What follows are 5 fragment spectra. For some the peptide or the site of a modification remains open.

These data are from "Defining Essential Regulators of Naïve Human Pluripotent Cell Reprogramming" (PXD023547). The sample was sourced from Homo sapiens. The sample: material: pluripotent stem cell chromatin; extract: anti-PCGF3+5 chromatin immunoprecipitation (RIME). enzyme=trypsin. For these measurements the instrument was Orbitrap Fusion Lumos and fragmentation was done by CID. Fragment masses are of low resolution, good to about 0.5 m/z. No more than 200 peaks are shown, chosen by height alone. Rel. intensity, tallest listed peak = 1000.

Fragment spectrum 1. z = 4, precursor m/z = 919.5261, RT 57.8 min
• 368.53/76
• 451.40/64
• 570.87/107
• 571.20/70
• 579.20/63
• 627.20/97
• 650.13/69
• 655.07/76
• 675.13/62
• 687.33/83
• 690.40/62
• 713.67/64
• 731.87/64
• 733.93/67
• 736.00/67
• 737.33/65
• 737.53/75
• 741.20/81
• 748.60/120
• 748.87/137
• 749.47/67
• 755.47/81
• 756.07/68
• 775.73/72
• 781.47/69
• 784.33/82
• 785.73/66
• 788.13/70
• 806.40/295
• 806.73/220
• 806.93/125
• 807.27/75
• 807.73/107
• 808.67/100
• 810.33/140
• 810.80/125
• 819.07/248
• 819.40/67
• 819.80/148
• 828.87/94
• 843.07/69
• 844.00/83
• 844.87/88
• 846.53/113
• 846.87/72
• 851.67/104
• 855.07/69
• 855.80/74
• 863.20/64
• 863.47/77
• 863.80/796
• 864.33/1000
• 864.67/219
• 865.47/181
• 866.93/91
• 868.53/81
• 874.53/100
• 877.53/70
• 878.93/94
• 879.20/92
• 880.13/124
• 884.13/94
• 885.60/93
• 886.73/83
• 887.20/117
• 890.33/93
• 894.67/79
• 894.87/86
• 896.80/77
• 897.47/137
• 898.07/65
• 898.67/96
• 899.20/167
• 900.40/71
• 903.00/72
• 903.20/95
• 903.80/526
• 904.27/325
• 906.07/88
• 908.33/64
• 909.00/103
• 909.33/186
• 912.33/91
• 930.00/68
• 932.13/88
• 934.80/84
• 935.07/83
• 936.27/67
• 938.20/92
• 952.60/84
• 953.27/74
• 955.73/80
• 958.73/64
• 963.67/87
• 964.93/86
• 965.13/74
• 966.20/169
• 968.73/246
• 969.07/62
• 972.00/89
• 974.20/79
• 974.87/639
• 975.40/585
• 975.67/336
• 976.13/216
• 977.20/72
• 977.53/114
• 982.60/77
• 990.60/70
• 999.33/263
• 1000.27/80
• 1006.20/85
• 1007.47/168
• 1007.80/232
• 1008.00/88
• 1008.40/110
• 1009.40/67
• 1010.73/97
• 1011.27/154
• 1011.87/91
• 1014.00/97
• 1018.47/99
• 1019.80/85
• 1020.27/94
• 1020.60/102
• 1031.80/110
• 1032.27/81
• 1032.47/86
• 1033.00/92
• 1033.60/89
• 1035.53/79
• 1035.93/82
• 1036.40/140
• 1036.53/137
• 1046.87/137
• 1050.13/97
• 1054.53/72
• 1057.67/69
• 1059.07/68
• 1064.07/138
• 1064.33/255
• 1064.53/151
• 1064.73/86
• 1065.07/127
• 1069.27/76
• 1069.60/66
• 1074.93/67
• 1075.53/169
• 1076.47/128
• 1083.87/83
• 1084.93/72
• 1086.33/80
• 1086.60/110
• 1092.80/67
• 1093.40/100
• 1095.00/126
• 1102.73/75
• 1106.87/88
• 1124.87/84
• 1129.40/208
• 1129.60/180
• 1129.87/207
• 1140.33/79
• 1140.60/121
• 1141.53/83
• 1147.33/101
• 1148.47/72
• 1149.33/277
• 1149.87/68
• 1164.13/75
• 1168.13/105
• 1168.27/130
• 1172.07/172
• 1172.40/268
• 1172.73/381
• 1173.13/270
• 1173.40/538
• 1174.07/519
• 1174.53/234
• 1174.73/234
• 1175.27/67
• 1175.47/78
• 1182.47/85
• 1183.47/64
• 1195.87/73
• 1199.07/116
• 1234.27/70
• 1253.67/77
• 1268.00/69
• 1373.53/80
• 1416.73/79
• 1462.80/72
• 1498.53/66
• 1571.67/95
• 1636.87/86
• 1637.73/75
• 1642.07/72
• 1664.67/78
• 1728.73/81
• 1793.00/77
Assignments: b8^2 (748.87), b9^2 (806.40), b10^2 (863.80), b5 (864.33), b11-H2O^2 or b11-NH3^2 (903.80), b11^2 (912.33), y13^2 (974.87), b13^2 (1020.27), y14^2 (1032.47), b14^2 (1054.53), b7 (1064.53), y5 (1140.60), y5 isotope (1141.53), y6 (1253.67), y10 (1636.87), y10 isotope (1637.73)
Candidates:
1. [+304.2071]-NGFIQSLK[+304.2071]DDPSQS[-18.0106]TNVLGEAK[+304.2071]K[+304.2071] [45%]
2. [+304.2071]-NGFIQSLK[+304.2071]DDPSQST[-18.0106]NVLGEAK[+304.2071]K[+304.2071] [35%]
3. [+304.2071]-NGFIQSLK[+304.2071]DDPS[-18.0106]QSTNVLGEAK[+304.2071]K[+304.2071] [5%]
4. anything else [15%]
These differ only in where the modification sits.

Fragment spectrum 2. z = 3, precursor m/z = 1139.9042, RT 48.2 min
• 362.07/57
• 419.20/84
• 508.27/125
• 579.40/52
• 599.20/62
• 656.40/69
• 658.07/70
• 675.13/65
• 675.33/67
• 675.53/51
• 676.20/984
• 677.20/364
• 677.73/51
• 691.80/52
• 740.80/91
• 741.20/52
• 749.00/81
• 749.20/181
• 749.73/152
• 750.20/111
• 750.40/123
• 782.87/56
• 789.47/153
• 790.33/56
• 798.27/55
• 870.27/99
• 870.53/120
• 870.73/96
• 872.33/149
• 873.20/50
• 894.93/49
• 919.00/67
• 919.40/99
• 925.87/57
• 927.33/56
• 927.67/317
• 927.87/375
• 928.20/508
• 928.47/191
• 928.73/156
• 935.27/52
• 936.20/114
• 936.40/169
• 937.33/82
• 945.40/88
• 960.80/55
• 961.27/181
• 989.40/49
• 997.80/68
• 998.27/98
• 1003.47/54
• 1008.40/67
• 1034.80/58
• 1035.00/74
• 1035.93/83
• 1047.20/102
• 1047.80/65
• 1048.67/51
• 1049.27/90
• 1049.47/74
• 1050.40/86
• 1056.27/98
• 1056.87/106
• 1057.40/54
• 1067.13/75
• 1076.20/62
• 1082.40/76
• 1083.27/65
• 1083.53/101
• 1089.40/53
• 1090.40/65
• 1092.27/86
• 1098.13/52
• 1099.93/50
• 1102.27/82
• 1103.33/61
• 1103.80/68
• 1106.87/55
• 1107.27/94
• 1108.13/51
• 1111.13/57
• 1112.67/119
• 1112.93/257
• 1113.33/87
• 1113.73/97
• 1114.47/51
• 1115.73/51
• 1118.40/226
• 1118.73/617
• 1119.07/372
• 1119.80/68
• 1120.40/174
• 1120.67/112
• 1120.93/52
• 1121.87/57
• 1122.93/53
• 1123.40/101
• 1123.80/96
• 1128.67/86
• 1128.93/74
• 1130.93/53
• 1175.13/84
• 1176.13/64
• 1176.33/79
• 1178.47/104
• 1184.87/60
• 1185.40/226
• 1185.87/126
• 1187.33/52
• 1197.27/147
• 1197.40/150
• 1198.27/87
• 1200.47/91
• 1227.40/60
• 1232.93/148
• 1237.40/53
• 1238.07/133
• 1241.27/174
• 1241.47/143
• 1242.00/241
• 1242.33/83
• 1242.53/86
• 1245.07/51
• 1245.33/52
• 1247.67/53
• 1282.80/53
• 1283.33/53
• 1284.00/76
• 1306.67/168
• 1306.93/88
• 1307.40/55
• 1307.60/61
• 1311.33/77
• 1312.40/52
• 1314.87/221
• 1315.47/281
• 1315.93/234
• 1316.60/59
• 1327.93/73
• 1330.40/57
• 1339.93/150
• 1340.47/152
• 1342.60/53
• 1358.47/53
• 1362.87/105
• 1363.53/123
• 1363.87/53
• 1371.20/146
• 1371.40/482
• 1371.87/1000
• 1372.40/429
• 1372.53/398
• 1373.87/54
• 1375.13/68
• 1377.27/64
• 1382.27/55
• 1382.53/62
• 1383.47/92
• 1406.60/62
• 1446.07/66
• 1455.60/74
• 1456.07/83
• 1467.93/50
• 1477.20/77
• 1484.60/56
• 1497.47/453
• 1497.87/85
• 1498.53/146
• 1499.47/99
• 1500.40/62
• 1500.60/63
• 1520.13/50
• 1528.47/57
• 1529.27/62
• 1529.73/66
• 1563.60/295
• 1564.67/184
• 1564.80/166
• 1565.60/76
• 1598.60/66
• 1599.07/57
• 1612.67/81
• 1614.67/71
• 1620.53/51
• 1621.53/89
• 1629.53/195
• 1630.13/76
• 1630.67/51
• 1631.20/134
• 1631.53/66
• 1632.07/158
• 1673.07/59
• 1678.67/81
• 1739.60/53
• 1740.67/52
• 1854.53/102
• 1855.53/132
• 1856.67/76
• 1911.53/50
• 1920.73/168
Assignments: b1 (362.07), b2 (419.20), y2 (508.27), y4 (676.20), y4 isotope (677.20), b12^2 (749.20), y5 (789.47), y5 isotope (790.33), b6 (798.27), b15^2 (870.53), b7-H2O (927.33), b16^2 (928.20), y6 (936.40), y6 isotope (937.33), b7 (945.40), y16^2 (961.27), y7 (1049.27), b19^2 (1056.27), b8 (1082.40), b8 isotope (1083.27), b20^2 (1120.40), y8 (1178.47), b21^2 (1185.40), b9 (1197.40), b9 isotope (1198.27), b22^2 (1241.27), y9 (1306.67), b10 (1311.33), b10 isotope (1312.40), b23^2 (1315.47), b24^2 (1371.87), b11 (1382.53), b12 (1497.47), y12 (1563.60), y12 isotope (1564.67), y13 (1678.67), b15 (1739.60), b15 isotope (1740.67), b16 (1854.53), b16 isotope (1855.53), b17 (1911.53), y16 (1920.73)
Candidates:
1. [+304.2071]-GGPPGQFHDNAN[+0.9840]GGQN[+0.9840]GTVQEIM[+15.9949]IPAGK[+304.2071] [70%]
2. [+304.2071]-GGPPGQFHDN[+0.9840]ANGGQN[+0.9840]GTVQEIM[+15.9949]IPAGK[+304.2071] [10%]
3. anything else [20%]
These differ only in where the modification sits.

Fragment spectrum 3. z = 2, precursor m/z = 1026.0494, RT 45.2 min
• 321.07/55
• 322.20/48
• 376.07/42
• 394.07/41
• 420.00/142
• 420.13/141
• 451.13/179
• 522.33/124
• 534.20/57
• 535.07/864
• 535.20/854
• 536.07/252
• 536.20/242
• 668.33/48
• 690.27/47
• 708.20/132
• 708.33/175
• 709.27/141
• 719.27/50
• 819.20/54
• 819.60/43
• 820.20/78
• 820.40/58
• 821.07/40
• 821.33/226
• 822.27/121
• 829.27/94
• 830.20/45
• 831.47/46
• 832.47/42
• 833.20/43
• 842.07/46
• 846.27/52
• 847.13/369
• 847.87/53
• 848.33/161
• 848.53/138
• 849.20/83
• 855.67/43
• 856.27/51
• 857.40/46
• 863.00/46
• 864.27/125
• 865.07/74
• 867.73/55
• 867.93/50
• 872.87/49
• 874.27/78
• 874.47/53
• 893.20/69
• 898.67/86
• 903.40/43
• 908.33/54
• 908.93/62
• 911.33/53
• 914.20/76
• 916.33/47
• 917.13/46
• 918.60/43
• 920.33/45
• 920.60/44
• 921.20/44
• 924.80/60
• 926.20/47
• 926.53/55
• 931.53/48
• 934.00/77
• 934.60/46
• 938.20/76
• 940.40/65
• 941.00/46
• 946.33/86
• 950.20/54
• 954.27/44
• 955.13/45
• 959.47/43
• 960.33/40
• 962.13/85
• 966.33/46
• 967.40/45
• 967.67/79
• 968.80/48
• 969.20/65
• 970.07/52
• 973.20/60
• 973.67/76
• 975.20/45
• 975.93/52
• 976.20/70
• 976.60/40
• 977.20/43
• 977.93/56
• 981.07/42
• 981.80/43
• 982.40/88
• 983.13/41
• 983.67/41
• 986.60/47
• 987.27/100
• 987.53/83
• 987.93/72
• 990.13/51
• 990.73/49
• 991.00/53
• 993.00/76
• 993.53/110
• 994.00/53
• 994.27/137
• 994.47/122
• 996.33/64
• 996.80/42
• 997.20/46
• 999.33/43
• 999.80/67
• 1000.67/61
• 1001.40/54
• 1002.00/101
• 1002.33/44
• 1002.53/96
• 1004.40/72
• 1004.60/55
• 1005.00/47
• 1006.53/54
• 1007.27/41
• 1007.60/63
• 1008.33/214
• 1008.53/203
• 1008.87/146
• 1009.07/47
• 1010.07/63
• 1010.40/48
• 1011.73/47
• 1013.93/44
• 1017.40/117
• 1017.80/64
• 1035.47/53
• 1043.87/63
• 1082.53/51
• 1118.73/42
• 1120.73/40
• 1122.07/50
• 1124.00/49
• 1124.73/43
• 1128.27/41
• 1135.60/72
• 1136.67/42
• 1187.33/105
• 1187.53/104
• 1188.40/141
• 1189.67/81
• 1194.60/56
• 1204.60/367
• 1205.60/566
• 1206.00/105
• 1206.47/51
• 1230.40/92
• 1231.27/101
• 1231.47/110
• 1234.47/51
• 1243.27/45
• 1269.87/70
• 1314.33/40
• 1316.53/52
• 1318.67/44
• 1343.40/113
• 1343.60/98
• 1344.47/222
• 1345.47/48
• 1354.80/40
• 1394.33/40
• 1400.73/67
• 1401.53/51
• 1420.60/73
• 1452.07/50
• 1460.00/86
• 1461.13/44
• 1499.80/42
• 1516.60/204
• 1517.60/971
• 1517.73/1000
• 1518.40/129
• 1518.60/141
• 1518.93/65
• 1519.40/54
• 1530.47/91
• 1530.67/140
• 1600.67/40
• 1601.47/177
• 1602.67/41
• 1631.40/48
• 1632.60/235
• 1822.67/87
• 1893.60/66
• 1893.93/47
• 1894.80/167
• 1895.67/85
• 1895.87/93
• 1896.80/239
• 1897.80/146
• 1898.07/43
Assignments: b1 (420.00), y1 (451.13), y2 (522.33), b2 (535.07), y4-H2O (690.27), y4 (708.33), b4 (719.27), a5 (819.20), y5 (821.33), y5 isotope (822.27), b5-H2O (829.27), b5 (847.13), y6-NH3 (903.40), b6 (916.33), y6 (920.33), b7-H2O (999.33), y9-NH3 (1187.53), y9 (1204.60), b9 (1230.40), b10 (1343.40), y12 (1516.60), b13 (1600.67)
Candidates:
1. [+304.2071]-DDPSQS[-18.0106]TNVLGEAK[+304.2071] [80%]
2. [+304.2071]-DDPSQST[-18.0106]NVLGEAK[+304.2071] [5%]
3. anything else [15%]
These differ only in where the modification sits.

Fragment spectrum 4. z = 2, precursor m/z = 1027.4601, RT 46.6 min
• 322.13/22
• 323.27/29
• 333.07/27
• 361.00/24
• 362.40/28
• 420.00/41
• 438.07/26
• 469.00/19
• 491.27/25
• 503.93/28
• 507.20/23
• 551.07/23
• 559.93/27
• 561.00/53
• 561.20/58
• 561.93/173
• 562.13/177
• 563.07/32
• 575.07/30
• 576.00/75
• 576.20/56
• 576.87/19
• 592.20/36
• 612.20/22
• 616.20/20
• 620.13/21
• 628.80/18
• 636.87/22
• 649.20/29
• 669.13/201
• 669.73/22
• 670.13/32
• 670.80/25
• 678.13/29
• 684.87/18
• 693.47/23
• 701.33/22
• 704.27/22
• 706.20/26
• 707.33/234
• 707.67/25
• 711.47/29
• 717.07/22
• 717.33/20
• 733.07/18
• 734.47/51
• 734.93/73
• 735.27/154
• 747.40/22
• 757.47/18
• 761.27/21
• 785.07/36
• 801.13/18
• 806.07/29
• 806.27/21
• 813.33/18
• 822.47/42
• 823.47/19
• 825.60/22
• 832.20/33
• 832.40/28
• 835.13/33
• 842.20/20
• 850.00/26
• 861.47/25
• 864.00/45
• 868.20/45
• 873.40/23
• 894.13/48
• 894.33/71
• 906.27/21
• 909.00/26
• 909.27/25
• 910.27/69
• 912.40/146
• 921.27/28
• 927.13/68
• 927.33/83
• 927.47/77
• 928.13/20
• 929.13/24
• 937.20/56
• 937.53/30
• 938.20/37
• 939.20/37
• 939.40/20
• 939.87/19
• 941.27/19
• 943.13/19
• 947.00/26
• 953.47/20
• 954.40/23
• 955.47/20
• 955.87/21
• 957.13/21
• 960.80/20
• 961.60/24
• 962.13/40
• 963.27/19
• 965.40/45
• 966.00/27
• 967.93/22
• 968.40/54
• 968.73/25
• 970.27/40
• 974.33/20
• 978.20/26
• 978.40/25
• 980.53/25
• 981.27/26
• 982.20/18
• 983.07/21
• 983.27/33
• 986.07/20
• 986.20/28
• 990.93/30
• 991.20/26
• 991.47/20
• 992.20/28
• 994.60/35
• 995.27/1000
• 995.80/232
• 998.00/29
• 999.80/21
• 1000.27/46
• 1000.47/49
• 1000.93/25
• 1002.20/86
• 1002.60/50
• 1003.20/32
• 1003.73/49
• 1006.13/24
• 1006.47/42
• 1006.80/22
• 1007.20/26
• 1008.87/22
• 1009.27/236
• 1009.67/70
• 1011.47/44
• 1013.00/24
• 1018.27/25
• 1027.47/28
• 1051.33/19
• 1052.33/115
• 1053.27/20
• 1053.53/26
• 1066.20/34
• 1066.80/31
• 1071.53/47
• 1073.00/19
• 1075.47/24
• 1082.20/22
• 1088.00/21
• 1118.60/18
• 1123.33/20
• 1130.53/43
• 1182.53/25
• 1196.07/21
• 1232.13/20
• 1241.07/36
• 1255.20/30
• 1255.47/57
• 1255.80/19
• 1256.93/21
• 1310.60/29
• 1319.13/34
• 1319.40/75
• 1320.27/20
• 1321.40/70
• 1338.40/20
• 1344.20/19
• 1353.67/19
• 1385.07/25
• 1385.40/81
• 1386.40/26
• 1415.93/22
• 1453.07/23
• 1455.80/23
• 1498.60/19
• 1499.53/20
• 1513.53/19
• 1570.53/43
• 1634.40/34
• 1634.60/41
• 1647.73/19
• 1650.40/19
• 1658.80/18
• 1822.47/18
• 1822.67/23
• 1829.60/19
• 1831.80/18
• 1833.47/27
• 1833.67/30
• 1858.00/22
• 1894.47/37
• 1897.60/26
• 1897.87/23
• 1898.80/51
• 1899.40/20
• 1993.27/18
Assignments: none made
Candidates: unknown

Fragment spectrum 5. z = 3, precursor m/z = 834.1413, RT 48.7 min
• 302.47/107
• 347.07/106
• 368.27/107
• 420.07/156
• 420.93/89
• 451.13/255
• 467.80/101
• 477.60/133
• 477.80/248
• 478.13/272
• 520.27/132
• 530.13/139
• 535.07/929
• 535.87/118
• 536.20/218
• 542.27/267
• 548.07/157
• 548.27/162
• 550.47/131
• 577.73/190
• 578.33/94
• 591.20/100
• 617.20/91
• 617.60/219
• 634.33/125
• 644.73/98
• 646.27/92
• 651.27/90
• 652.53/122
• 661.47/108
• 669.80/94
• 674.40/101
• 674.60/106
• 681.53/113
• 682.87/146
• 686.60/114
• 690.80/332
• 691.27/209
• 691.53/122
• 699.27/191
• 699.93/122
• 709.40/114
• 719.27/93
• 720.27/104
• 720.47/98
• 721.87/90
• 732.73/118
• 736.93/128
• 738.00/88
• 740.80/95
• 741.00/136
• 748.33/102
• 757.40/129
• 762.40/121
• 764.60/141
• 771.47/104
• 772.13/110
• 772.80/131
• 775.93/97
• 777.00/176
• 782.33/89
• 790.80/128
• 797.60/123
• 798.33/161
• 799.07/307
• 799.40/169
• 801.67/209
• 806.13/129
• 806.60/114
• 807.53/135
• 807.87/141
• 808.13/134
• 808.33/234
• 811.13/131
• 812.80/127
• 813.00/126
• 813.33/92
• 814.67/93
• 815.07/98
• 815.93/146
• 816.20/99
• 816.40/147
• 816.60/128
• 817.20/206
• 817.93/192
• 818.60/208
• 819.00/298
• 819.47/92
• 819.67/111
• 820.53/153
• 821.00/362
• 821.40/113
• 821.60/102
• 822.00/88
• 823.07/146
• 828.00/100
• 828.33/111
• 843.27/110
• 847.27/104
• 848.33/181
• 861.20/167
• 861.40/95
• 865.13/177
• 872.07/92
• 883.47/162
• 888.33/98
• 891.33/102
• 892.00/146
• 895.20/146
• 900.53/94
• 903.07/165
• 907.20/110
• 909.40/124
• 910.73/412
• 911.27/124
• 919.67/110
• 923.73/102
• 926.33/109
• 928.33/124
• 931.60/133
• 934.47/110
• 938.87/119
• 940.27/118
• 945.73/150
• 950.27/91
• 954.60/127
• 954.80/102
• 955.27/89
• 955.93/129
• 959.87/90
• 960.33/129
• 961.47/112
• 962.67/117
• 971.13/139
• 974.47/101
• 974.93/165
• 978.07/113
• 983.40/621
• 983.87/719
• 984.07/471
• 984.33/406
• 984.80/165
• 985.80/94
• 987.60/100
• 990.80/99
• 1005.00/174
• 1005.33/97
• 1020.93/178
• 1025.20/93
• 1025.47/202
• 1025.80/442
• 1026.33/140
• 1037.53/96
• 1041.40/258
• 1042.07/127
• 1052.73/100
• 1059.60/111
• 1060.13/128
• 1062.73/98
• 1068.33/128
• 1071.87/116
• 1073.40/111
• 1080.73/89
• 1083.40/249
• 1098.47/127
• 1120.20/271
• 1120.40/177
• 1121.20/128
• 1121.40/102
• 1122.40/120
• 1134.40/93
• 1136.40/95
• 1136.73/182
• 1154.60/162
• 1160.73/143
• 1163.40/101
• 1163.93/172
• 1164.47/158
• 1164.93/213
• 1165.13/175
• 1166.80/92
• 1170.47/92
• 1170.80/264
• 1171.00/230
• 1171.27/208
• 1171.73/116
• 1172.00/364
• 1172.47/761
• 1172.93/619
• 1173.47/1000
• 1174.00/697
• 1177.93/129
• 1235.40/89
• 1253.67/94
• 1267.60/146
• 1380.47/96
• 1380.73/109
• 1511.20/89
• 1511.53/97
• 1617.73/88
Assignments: b1 (420.07), y1 (451.13), b2 (535.07), b9^2 (617.20), y7^2 (690.80), b11^2 (709.40), b4 (719.27), b5 (848.33), y2 (883.47), y11^2 (891.33), y3 (954.60), y13^2 (983.87), b14^2 (1025.80), y4 (1083.40), b8 (1120.40), b8 isotope (1121.20), y5 (1154.60), y6 (1267.60), y7 (1380.73), b13 (1617.73)
Candidates:
1. [+304.2071]-DDPSQ[+0.9840]SANLLAEAK[+304.2071]K[+304.2071] [50%]
2. [+304.2071]-DDPSQSAN[+0.9840]LLAEAK[+304.2071]K[+304.2071] [45%]
These differ only in where the modification sits.